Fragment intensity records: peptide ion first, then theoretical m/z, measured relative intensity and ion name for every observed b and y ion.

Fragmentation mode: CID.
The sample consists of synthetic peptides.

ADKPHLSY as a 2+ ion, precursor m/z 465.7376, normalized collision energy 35
pk 182.081 340 y1
pk 187.071 110 b2
pk 269.113 580 y2
pk 275.143 20 b5++
pk 315.166 30 b3
pk 331.685 150 b6++
pk 372.706 580 y6++
pk 375.201 1000 b7++
pk 382.197 110 y3
pk 412.219 30 b4
pk 430.219 190 y7++
pk 519.256 60 y4
pk 549.278 360 b5
pk 616.309 580 y5
pk 662.362 630 b6
pk 744.404 210 y6
pk 749.394 260 b7
pk 859.431 40 y7

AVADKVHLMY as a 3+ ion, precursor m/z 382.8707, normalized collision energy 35
pk 171.113 80 b2
pk 182.081 50 y1
pk 417.745 20 b8++
pk 453.231 10 y7++
pk 483.265 90 b9++
pk 488.750 1000 y8++
pk 538.284 50 y9++

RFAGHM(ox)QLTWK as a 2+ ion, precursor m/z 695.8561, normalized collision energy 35
pk 333.192 750 y2
pk 422.698 500 b7++
pk 434.240 750 y3
pk 479.240 500 b8++
pk 529.764 1000 b9++
pk 569.294 750 b5
pk 617.805 1000 y10++
pk 622.803 1000 b10++
pk 675.382 750 y5
pk 716.330 500 b6
pk 957.472 1000 b8
pk 1058.520 1000 b9
pk 1244.599 500 b10

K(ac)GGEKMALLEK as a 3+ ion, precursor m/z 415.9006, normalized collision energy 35
pk 143.081 70 b3++
pk 147.113 140 y1
pk 195.123 20 y3++
pk 207.603 10 b4++
pk 228.134 180 b2
pk 251.665 50 y4++
pk 271.650 50 b5++
pk 276.155 80 y2
pk 285.156 110 b3
pk 287.184 40 y5++
pk 337.171 240 b6++
pk 352.704 440 y6++
pk 372.689 290 b7++
pk 389.239 480 y3
pk 429.231 150 b8++
pk 481.273 10 y8++
pk 485.773 160 b9++
pk 502.324 940 y4
pk 509.784 380 y9++
pk 538.294 910 y10++
pk 542.293 390 b5
pk 550.294 90 b10++
pk 573.361 1000 y5
pk 673.334 90 b6
pk 704.401 260 y6
pk 744.371 130 b7
pk 857.455 110 b8
pk 970.539 30 b9

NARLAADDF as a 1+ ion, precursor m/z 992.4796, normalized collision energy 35
pk 342.188 30 b3
pk 455.272 20 b4
pk 526.310 20 b5
pk 597.347 30 b6
pk 712.374 860 b7
pk 807.400 10 y7
pk 827.401 1000 b8
pk 878.437 10 y8

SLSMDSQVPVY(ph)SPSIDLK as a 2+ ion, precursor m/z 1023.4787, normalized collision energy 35
pk 375.224 10 y3
pk 534.223 20 b5
pk 599.791 10 y10++
pk 672.393 50 y6
pk 713.355 20 y12++
pk 749.313 40 b7
pk 759.425 90 y7
pk 814.384 20 y14++
pk 848.382 260 b8
pk 879.905 10 y15++
pk 923.421 20 y16++
pk 979.963 50 y17++
pk 1002.454 70 y8
pk 1044.503 20 b10
pk 1101.523 20 y9
pk 1198.576 1000 y10
pk 1287.533 40 b11
pk 1297.644 140 y11
pk 1374.565 40 b12
pk 1512.734 20 y13
pk 1671.734 20 b15
pk 1786.760 20 b16
pk 1899.845 10 b17

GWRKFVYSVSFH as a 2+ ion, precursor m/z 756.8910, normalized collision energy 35
pk 244.108 53 b2
pk 390.177 132 y3
pk 469.256 53 b7++
pk 489.246 105 y4
pk 512.772 26 b8++
pk 528.304 53 b4
pk 562.306 237 b9++
pk 576.278 290 y5
pk 675.373 1000 b5
pk 679.356 53 b11++
pk 728.380 342 y11++
pk 739.341 263 y6
pk 937.504 237 b7
pk 1024.536 132 b8
pk 1123.605 211 b9
pk 1269.674 26 y10

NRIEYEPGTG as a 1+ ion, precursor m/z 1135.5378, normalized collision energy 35
pk 384.235 10 b3
pk 513.278 140 b4
pk 676.341 110 b5
pk 805.384 1000 b6
pk 959.458 50 b8
pk 1021.495 20 y9
pk 1060.506 50 b9

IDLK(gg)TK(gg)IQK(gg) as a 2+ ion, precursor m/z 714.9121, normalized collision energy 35
pk 229.118 10 b2
pk 261.156 450 y1
pk 342.202 90 b3
pk 343.198 10 b5++
pk 389.214 290 y2
pk 423.246 40 y5++
pk 464.267 10 b6++
pk 502.298 340 y3
pk 520.809 20 b7++
pk 544.315 330 y6++
pk 584.340 420 b4
pk 600.857 1000 y7++
pk 658.370 990 y8++
pk 685.388 230 b5
pk 744.436 190 y4
pk 845.484 630 y5
pk 927.526 320 b6
pk 1040.610 600 b7
pk 1087.622 140 y6
pk 1168.668 550 b8
pk 1200.706 30 y7

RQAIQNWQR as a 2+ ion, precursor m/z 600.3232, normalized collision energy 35
pk 175.119 150 y1
pk 235.148 10 b4++
pk 285.167 80 b2
pk 299.177 30 b5++
pk 302.154 10 y4++
pk 303.178 80 y2
pk 356.204 140 b3
pk 366.183 20 y5++
pk 449.238 160 b7++
pk 458.243 20 y7++
pk 469.288 440 b4
pk 489.257 160 y3
pk 513.267 160 b8++
pk 522.273 70 y8++
pk 603.300 20 y4
pk 711.390 700 b6
pk 731.358 150 y5
pk 844.442 220 y6
pk 897.469 600 b7
pk 915.480 540 y7
pk 1025.528 980 b8
pk 1043.538 1000 y8

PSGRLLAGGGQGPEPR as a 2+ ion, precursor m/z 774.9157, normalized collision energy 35
pk 272.172 390 y2
pk 398.215 70 b4
pk 399.199 20 y8++
pk 427.709 20 y9++
pk 498.267 30 y4
pk 511.299 20 b5
pk 555.289 70 y5
pk 624.383 40 b6
pk 639.333 20 b14++
pk 654.363 40 y13++
pk 682.873 50 y14++
pk 683.347 40 y6
pk 687.860 20 b15++
pk 695.420 50 b7
pk 726.389 40 y15++
pk 740.369 50 y7
pk 752.441 50 b8
pk 797.390 50 y8
pk 809.463 20 b9
pk 854.411 170 y9
pk 866.484 30 b10
pk 925.449 230 y10
pk 994.543 60 b11
pk 1038.533 150 y11
pk 1051.564 80 b12
pk 1148.617 20 b13
pk 1151.617 180 y12
pk 1277.660 1000 b14
pk 1374.712 20 b15